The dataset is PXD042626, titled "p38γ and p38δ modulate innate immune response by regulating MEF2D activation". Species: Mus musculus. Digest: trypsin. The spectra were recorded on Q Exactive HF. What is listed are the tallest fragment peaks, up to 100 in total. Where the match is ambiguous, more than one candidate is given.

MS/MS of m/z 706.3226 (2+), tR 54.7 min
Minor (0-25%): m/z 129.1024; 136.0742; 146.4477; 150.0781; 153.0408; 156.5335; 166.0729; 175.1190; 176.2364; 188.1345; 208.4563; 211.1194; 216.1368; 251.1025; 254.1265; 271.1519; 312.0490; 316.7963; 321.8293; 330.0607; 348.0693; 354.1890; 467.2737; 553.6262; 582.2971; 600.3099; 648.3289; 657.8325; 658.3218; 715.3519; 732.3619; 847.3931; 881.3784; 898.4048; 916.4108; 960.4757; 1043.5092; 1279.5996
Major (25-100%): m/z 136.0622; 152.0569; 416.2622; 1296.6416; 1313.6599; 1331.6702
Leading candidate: NRT[Phospho]LDNSDLQR - 99%
Mods: phosphorylation on T3 | Elemental formula: C52H91N20O24P | Error: +3.8 ppm | Matched intensity: 32% | Bonds covered: 6 of 10 | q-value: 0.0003 | Taxon: Mus musculus | Measured neutral mass: 1410.631 Da | Order not fixed by the main ion series: N1-R2, N6-D8, L9-Q10
Assignments: 175.12 y1 +R, 416.26 y3 +LQ, 732.36 y6 +NSD, 847.39 y7 +D, 960.48 y8 +L, 271.15 b2 +NR, 600.31 y5-H2O, 1043.51 y9-H3PO4, 254.13 b2-NH3, 354.19 b3-H3PO4, 467.27 b4-H3PO4, 582.30 b5-H3PO4, 898.40 b8-H3PO4